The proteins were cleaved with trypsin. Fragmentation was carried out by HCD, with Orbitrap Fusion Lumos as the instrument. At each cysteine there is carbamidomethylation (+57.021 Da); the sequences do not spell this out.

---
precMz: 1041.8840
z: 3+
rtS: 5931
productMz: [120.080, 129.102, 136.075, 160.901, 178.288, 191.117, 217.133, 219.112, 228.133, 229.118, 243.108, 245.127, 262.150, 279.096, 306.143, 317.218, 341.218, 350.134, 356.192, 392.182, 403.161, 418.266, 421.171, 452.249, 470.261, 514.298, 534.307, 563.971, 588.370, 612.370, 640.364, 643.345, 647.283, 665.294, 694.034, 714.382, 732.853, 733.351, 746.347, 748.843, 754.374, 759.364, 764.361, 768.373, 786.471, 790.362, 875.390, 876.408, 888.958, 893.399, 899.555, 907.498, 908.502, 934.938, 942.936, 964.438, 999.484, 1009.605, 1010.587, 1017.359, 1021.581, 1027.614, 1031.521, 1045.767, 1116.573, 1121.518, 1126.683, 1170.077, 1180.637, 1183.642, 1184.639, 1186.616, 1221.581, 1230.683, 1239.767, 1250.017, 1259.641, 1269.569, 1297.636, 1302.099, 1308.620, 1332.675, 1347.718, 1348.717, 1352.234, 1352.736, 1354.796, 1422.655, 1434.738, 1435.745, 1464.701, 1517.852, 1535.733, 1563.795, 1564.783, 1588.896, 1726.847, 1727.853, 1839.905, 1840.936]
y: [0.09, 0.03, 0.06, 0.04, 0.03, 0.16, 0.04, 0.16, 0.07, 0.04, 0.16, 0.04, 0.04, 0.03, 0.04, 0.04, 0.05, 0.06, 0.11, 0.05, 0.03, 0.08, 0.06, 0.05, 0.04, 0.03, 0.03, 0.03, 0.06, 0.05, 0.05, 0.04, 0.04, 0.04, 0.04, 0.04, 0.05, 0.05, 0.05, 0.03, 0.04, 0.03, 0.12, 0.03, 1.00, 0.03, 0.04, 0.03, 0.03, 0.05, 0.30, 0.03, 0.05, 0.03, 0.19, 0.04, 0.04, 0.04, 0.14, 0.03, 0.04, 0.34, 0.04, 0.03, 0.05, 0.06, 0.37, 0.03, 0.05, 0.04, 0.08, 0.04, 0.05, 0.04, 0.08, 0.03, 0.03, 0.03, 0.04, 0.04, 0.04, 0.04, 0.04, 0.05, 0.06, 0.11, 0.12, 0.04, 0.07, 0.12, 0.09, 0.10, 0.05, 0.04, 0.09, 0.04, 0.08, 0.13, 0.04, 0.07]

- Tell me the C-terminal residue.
  Lysine (K)

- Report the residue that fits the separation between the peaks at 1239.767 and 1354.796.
  The gap is 115.029, which matches aspartate (D), residue mass 115.027.

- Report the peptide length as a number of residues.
  Peptide length = 29 residues.

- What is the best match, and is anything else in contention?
  AFSDPFVEAEKSNLAYDIVQLPTGLTGIK
Confidence: secure, 99%

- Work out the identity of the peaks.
  F immonium	120.080
y1-H2O	129.102
Y immonium	136.075
a2	191.117
internal PF-CO	217.133
b2	219.112
internal NL	228.133
internal VE	229.118
internal PF	245.127
internal YD	279.096
b3	306.143
y3	317.218
internal IVQ	341.218
internal FSD	350.134
internal YDI	392.182
b4-H2O	403.161
y4	418.266
b4	421.171
internal PTGLT	470.261
y6	588.370
b6-H2O	647.283
b6	665.294
b7-H2O	746.347
b14-H2O^2+	759.364
b7	764.361
b14^2+	768.373
y8	786.471
b8-H2O	875.390
b16-H2O^2+	876.408
b8	893.399
y9	899.555
b17^2+	942.936
b9	964.438
b18^2+	999.484
y10-H2O	1009.605
y10-NH3	1010.587
y10	1027.614
y11	1126.683
y22^2+	1180.637
b11	1221.581
y12	1239.767
b23-H2O^2+	1259.641
b12	1308.620
y25^2+	1352.234
y25^2+ M+1	1352.736
y13	1354.796
b13	1422.655
y14	1517.852
b14	1535.733
y15	1588.896

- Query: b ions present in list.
  b2, b3, b4, b6, b7, b8, b9, b11, b12, b13, b14, b17 and b18.

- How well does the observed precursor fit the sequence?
  From the calculated m/z, 1041.8798, an error of +4.0 ppm follows.